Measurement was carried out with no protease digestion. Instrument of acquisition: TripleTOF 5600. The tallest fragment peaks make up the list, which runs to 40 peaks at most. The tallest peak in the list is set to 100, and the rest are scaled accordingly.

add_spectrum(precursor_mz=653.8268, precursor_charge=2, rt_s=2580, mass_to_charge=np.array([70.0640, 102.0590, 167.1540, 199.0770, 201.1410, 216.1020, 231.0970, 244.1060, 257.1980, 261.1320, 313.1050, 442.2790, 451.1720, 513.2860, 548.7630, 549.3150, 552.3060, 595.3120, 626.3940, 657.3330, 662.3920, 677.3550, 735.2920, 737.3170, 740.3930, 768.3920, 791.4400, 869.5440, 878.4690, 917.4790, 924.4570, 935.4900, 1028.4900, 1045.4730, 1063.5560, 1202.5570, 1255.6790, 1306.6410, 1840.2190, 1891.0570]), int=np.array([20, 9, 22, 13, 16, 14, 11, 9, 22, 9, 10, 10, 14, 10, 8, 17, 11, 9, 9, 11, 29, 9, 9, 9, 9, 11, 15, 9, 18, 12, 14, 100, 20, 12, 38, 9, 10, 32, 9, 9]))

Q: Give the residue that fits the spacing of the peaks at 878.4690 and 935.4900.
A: Peak-to-peak difference 57.0210; matches glycine (G), residue mass 57.0215.

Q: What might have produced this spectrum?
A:
#1 NEQGSEINRIF | confident, 99%

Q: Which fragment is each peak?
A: 935.4900 y8 | 1063.5560 y9 | 1306.6410 precursor | 662.3920 y5 | 1028.4900 b9 | 878.4690 y7 | 549.3150 y4 | 791.4400 y6 | 216.1020 a2 | 917.4790 y8-H2O

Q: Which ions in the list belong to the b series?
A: b9.